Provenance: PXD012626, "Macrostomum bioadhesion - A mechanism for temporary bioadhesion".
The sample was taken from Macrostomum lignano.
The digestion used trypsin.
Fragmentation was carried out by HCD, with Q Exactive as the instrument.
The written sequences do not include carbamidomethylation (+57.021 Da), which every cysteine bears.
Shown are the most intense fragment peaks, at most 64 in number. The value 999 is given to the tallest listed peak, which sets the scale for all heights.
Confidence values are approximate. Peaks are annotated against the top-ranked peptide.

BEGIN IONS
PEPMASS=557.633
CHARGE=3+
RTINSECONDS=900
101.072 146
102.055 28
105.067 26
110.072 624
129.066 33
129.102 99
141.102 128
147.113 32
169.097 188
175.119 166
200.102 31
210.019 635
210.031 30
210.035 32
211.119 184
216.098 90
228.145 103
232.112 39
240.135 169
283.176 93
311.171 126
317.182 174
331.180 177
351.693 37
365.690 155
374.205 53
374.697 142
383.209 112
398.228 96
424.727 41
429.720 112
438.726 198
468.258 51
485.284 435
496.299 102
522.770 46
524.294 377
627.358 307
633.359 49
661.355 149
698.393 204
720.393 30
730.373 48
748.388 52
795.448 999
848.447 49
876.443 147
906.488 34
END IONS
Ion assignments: 175.12: y1+ | 485.28: y5+ | 627.36: y7+ | 698.39: y8+ | 795.45: y9+ | 398.23: y9++ | 228.15: b2+ | 524.29: b6+ | 661.36: b7+ | 331.18: b7++ | 748.39: b8+ | 374.70: b8++ | 876.44: b9+ | 438.73: b9++ | 522.77: b11++ | 468.26: y5-NH3+ | 906.49: y10-NH3+ | 211.12: b2-NH3+ | 730.37: b8-H2O+ | 365.69: b8-H2O++ | 429.72: b9-H2O++ | 496.30: a6+ | 633.36: a7+ | 720.39: a8+ | 848.45: a9+ | 129.07: AG internal | 141.10: PA-CO internal | 169.10: PA internal | 200.10: AGA internal | 216.10: SQ internal | 240.14: PAA internal | 311.17: PAAA internal | 101.07: Q immonium | 110.07: H immonium
Suggested sequence: ARPAGAHSQPAAAPAAAR
Posterior probability: 0.99
Could also be: nothing close
PTMs: none; Molecular formula: C70H115N27O21; Monoisotopic mass: 1669.8761 Da; Bond coverage: 9 of 17; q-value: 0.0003; Neutral mass: 1669.877 Da